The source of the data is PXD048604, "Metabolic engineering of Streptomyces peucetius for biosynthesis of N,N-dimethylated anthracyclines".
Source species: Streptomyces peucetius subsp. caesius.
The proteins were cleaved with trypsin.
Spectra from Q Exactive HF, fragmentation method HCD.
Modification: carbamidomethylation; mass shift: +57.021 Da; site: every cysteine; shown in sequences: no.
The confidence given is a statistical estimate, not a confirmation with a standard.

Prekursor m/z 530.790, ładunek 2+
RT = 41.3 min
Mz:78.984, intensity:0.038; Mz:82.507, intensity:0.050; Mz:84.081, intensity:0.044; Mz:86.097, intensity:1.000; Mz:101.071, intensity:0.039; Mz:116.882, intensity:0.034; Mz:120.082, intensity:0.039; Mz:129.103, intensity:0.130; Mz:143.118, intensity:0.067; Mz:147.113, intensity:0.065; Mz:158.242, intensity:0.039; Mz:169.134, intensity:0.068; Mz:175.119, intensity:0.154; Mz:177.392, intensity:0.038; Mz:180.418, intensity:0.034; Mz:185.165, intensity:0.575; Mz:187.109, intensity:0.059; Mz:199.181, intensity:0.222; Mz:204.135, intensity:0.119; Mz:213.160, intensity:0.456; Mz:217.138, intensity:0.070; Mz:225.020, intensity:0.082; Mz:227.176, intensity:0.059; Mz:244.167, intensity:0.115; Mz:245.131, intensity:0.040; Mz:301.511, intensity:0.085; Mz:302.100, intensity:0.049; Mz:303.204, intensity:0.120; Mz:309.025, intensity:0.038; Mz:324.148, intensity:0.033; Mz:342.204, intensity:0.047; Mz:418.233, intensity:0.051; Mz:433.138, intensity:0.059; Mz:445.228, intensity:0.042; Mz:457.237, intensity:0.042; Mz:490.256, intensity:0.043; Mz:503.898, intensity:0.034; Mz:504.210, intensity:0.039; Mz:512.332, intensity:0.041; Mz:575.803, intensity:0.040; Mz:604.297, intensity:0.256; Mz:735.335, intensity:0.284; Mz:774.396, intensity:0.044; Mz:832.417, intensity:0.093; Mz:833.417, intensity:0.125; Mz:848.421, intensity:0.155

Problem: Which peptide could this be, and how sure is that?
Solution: VLIMGEDVGK, 0.99

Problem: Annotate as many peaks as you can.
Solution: imm K-17 = 84.081 | imm L/I = 86.097 | y1-18 = 129.103 | y1 = 147.113 | a2 = 185.165 | y2-17 = 187.109 | internal LI-28 = 199.181 | y2 = 204.135 | b2 = 213.160 | internal IM-28 = 217.138 | internal LI = 227.176 | internal IM = 245.131 | internal GED = 302.100 | y3 = 303.204 | y4 = 418.233 | internal MGED = 433.138 | y6 = 604.297 | y7 = 735.335 | y8 = 848.421

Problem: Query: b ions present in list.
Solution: b2.

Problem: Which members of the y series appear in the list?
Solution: y1, y2, y3, y4, y6, y7 and y8.

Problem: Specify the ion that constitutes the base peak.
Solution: m/z 86.097 is labelled imm L/I, which refers to the immonium ion of leucine or isoleucine.